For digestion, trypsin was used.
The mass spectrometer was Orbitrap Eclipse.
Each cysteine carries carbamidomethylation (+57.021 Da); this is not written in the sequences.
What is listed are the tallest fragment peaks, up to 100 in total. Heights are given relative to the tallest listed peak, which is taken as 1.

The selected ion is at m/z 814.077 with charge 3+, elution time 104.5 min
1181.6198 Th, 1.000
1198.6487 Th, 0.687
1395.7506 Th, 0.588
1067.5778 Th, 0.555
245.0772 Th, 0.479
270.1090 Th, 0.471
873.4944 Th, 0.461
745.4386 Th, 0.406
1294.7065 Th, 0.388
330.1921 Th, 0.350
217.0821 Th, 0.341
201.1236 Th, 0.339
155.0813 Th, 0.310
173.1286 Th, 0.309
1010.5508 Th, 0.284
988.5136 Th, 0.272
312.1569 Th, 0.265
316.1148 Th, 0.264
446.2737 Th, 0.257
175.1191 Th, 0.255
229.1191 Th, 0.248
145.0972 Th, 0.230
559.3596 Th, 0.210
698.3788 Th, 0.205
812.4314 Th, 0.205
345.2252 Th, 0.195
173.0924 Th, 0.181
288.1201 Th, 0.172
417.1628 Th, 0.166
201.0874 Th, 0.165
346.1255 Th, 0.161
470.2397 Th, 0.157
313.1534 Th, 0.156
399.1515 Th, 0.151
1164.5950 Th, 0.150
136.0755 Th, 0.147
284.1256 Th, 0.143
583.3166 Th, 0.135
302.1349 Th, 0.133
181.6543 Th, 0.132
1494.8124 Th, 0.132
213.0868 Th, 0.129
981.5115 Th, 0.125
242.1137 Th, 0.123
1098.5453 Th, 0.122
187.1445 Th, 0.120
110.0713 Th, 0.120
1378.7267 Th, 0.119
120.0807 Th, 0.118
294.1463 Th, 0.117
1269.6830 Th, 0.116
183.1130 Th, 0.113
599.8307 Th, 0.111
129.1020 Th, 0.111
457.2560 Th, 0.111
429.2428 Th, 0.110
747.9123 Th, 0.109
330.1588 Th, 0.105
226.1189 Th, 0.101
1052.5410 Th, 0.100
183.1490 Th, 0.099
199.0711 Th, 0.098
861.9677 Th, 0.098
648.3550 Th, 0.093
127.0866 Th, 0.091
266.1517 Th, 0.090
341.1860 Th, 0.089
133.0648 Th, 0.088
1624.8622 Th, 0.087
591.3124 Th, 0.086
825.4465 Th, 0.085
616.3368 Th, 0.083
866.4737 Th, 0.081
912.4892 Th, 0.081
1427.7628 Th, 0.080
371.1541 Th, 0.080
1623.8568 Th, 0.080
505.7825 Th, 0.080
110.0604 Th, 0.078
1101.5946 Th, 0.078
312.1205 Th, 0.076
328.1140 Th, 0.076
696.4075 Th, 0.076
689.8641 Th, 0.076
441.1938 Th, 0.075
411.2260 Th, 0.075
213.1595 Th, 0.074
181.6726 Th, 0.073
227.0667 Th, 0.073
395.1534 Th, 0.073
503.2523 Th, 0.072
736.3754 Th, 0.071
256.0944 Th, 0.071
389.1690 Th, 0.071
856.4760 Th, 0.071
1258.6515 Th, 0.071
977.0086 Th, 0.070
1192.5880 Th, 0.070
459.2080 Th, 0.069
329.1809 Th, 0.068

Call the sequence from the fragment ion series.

The uncharged mass of the precursor at m/z 814.077 (3+) is 2439.209 Da.

y ladder as read from the C-terminus, with water plus a proton (19.018) as the base:
y1 175.1191: +156.1013 = R
y3 345.2252: +170.1061 = a gap (could be A + V, or G + L/I, in either order)
y4 446.2737: +101.0485 = T
y5 559.3596: +113.0859 = L/I
y6 745.4386: +186.0790 = W
y7 873.4944: +128.0558 = Q
y8 1010.5508: +137.0564 = H
y9 1067.5778: +57.0270 = G
y10 1181.6198: +114.0420 = N
y11 1294.7065: +113.0867 = L/I
y12 1395.7506: +101.0441 = T
y13 1494.8124: +99.0618 = V
y14 1623.8568: +129.0444 = E
MH+ exceeds the last y ion by 816.36, corresponding to a gap, not read here

b series | from N-terminus | start H+ (1.007):
b2 173.0924: +172.0851 = a gap (could be A + T, in either order)
b3 288.1201: +115.0277 = D
b4 417.1628: +129.0427 = E

From b 417.1628, y 1623.8568 and the neutral mass: 400.20 = a gap, not read here

So far the sequence reads <172.0851>DE<400.20>EVTLNGHQWLT<170.1061>R, with masses in place of the unread parts. Mass does not tell L from I, so L stands for either.

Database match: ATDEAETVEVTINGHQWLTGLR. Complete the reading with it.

172.0851 Da is AT, whose residues add up to 172.085.
400.20 Da is AETV, whose residues add up to 400.196.
170.1061 Da is GL, whose residues add up to 170.106.
Peptide mass: 2439.203 Da (calculated).

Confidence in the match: almost certain
Interpreted peaks:
  175.1191 y1
  345.2252 y3
  446.2737 y4
  559.3596 y5
  745.4386 y6
  873.4944 y7
  1010.5508 y8
  505.7825 y8^2
  1067.5778 y9
  1181.6198 y10
  591.3124 y10^2
  1294.7065 y11
  1395.7506 y12
  698.3788 y12^2
  1494.8124 y13
  747.9123 y13^2
  1623.8568 y14
  812.4314 y14^2
  861.9677 y15^2
  912.4892 y16^2
  977.0086 y17^2
  173.0924 b2
  288.1201 b3
  417.1628 b4
  429.2428 y4-NH3
  856.4760 y7-NH3
  1164.5950 y10-NH3
  1378.7267 y12-NH3
  689.8641 y12-NH3^2
  155.0813 b2-H2O
  270.1090 b3-H2O
  399.1515 b4-H2O
  145.0972 a2
  389.1690 a4
  199.0711 internal-TD-H2O
  201.0874 internal-EA
  217.0821 internal-TD
  227.0667 internal-DE-H2O
  229.1191 internal-VE
  245.0772 internal-DE
  284.1256 internal-AET-H2O
  302.1349 internal-AET
  316.1148 internal-DEA
  328.1140 internal-TDE-H2O
  329.1809 internal-TIN
  346.1255 internal-TDE
  459.2080 internal-ETVE
  110.0713 immonium H
  1624.8622 y14 isotope
Probable second peptide in the scan: VTGTAPIYEILHDAK, 2+, precursor 814.44. Ions: b2 201.1236, y4 470.2397, y5 583.3166, y6 696.4075, y7 825.4465, y8 988.5136, y9 1101.5946, y10 1198.6487, y11 1269.6830, y13 1427.7628